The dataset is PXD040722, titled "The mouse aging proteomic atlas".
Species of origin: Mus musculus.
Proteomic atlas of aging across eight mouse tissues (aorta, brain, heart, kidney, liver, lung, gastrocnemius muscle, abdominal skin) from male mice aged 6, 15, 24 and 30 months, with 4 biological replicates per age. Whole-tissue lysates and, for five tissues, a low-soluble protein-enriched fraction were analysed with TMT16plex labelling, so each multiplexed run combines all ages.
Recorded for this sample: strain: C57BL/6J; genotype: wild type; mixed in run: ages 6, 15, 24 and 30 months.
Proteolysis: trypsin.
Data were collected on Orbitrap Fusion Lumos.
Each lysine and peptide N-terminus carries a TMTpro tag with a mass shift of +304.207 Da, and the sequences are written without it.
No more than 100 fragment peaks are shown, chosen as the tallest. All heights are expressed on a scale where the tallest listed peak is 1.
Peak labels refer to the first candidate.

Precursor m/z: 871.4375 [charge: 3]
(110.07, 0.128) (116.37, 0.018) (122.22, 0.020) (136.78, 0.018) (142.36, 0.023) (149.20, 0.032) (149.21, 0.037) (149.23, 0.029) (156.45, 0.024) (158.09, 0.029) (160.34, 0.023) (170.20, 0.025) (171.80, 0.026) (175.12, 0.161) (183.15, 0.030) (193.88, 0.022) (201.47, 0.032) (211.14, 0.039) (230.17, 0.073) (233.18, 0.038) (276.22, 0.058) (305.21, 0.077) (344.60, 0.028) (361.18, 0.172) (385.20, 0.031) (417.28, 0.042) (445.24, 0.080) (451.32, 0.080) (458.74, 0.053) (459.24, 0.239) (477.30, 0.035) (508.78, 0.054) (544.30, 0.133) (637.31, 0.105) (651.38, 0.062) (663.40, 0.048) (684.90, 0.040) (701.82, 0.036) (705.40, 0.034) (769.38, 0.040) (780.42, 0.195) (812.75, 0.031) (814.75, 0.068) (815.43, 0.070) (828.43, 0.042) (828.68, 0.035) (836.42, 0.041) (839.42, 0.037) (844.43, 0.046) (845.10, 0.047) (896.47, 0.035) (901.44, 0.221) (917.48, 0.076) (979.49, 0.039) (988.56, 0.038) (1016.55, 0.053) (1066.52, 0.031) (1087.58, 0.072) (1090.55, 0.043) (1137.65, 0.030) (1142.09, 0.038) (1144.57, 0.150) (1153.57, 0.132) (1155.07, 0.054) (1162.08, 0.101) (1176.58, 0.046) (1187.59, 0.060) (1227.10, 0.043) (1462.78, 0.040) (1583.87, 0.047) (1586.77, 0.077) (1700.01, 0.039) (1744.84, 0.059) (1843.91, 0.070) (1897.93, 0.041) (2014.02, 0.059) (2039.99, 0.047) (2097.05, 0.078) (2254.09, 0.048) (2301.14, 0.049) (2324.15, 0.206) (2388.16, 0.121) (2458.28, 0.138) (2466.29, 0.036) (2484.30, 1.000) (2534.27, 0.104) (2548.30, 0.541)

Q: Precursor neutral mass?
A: Evaluating 3 × (m/z − 1.00728) gives 2611.291 Da.

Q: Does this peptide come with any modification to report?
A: Yes. Present: oxidation on M1 and oxidation on M2.

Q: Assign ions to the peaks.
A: 175.12 y1+, 361.18 y3+, 901.44 y9+, 1144.57 y11+, 637.31 y12++, 701.82 y13++, 1586.77 y15+, 1744.84 y17+, 1843.91 y18+, 2014.02 y20+, 769.38 b4+, 1155.07 b20++, 158.09 y1-NH3+, 2097.05 y21-CH4SO+, 705.40 b4-CH4SO+, 305.21 intact tag

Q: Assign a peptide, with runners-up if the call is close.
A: M[+15.9949]M[+15.9949]GLVGTALEESRPGASVEGER
Certainty: firm

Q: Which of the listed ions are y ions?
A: y1, y3, y9, y11, y12, y13, y15, y17, y18 and y20.

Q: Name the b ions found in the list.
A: b4 and b20.

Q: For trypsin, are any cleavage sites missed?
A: None were missed.

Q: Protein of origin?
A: Transforming, acidic coiled-coil containing protein 2 (Tacc2, E9Q8T1), residues 1440 to 1461.